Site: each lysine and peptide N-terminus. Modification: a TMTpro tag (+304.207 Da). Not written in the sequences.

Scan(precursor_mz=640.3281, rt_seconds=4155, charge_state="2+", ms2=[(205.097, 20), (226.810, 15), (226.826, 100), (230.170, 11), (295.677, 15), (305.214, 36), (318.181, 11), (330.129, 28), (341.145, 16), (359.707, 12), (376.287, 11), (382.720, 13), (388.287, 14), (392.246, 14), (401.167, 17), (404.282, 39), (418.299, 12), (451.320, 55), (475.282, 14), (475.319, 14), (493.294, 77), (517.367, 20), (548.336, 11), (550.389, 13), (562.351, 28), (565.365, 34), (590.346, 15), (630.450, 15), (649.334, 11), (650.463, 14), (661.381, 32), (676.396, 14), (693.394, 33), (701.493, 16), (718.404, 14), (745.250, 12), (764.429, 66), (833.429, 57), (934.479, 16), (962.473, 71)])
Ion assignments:
- y1 +W, 205.097
- y2 +I, 318.181
- b1 +S, 392.246
- b2 +T, 493.294
- b3 +P, 590.346
- b4 +A, 661.381
- b5 +G, 718.404
- b6 +D, 833.429
- b7 +E, 962.473
- b2-H2O, 475.282
- a3, 562.351
- a7, 934.479
- int(PAGD), 341.145
- intact tag, 305.214
Interpretation: STPAGDEIW
Match probability: 99%
Precursor error: -0.0 ppm
Matched intensity: 41%
Cleavages seen: 8 of 8

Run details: Proteins were cut into peptides with trypsin. The measurements were made on Orbitrap Fusion Lumos.